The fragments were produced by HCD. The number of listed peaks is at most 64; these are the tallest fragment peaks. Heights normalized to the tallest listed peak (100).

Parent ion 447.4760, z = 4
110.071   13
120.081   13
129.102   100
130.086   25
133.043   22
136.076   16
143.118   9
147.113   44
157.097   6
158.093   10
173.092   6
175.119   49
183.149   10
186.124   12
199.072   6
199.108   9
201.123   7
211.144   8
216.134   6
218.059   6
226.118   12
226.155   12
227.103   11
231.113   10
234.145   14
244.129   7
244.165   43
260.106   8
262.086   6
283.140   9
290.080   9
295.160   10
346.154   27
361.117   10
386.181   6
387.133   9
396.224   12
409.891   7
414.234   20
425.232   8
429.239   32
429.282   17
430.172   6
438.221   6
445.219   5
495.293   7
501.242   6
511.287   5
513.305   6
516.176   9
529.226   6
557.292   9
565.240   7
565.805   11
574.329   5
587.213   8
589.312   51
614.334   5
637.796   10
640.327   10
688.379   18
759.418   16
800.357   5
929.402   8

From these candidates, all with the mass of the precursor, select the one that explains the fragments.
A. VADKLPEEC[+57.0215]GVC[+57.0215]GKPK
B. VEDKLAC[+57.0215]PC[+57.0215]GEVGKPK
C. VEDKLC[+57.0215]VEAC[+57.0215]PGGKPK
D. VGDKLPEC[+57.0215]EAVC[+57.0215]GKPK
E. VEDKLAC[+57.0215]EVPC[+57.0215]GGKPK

D, i.e. VGDKLPEC[+57.0215]EAVC[+57.0215]GKPK. b and y ion matches: 7 for A, 3 for B, 3 for C, 10 for D and 3 for E.

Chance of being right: 99%
What each peak is:
| m/z | ion |
|---|---|
| 129.102 | a2 |
| 130.086 | y1-NH3 |
| 133.043 | Imm-C(cam) |
| 147.113 | y1 |
| 157.097 | b2 |
| 183.149 | internal LP-CO |
| 186.124 | internal GK |
| 199.108 | internal PE-CO |
| 211.144 | internal LP |
| 218.059 | internal C[+57.0215]G |
| 226.155 | y2-H2O |
| 227.103 | internal PE |
| 244.129 | a3 |
| 244.165 | y2 |
| 260.106 | internal VC[+57.0215] |
| 262.086 | internal EC[+57.0215]-CO |
| 290.080 | internal EC[+57.0215] |
| 295.160 | y5²⁺ |
| 346.154 | internal C[+57.0215]GK |
| 361.117 | internal C[+57.0215]EA |
| 387.133 | internal PEC[+57.0215] |
| 414.234 | internal GDKL |
| 429.282 | y4 |
| 445.219 | internal VC[+57.0215]GK |
| 495.293 | b5-H2O |
| 513.305 | b5 |
| 516.176 | internal PEC[+57.0215]E |
| 587.213 | internal PEC[+57.0215]EA |
| 589.312 | y5 |
| 637.796 | y11²⁺ |
| 688.379 | y6 |
| 759.418 | y7 |